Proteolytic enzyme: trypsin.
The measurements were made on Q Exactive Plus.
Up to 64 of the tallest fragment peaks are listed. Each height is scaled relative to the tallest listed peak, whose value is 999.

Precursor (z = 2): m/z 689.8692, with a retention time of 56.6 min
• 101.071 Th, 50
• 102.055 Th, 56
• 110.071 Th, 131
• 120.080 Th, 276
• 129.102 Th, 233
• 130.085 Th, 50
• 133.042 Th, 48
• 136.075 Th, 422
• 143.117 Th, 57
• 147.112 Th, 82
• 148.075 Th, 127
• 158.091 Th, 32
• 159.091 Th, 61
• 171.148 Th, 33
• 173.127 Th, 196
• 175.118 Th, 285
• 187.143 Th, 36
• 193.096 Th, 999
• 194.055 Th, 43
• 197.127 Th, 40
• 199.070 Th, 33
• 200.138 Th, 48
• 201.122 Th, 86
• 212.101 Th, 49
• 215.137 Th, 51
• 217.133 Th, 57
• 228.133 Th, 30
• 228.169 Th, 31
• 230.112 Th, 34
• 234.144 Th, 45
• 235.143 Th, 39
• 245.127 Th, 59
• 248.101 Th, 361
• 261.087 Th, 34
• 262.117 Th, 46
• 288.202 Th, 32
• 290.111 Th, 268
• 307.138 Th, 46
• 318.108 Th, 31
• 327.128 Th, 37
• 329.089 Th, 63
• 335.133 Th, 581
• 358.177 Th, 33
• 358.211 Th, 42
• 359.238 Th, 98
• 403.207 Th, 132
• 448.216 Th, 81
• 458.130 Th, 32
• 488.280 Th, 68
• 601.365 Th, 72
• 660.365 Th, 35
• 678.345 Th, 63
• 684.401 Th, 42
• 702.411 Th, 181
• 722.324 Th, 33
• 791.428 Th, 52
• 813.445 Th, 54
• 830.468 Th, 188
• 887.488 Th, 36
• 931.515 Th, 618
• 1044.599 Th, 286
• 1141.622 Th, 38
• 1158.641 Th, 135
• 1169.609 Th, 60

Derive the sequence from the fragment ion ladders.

The precursor is at m/z 689.8692, its charge is 2+, and its neutral mass is 1377.724 Da.

y ions: C-terminus first, starting mass water plus a proton (19.018):
y1 175.118: +156.100 = R
y2 288.202: +113.084 = L/I
y3 359.238: +71.036 = A
y4 488.280: +129.042 = E
y5 601.365: +113.085 = L/I
y6 702.411: +101.046 = T
y7 830.468: +128.057 = Q
y8 931.515: +101.047 = T
y9 1044.599: +113.084 = L/I
y10 1158.641: +114.042 = N
Beyond the last y ion, up to the whole peptide (MH+): 220.09 = Y with the terminal +57.02

b series from the N-terminal end, starting value H+ (1.007):
b(n) 335.133: +334.126 = residues left unassigned
b(n) 448.216: +113.083 = L/I

With a calculated mass of 1377.725 Da, (+57.02)-YNITQTIEAIR is the matched peptide. The ladders do not distinguish L from I.

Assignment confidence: fairly high, 85%
Assigned peaks: 101.071 = imm(Q), 102.055 = imm(E), 136.075 = imm(Y), 158.091 = y1-NH3, 175.118 = y1, 187.143 = int(IT-CO), 193.096 = a1, 197.127 = int(IT-H2O), 200.138 = int(NI-CO), 212.101 = int(TQ-H2O), 215.137 = int(IT), 228.133 = int(NI), 230.112 = int(TQ), 288.202 = y2, 307.138 = a2, 318.108 = b2-NH3, 335.133 = b2, 359.238 = y3, 448.216 = b3, 488.280 = y4, 601.365 = y5, 684.401 = y6-H2O, 702.411 = y6, 813.445 = y7-NH3, 830.468 = y7, 931.515 = y8, 1044.599 = y9, 1141.622 = y10-NH3, 1158.641 = y10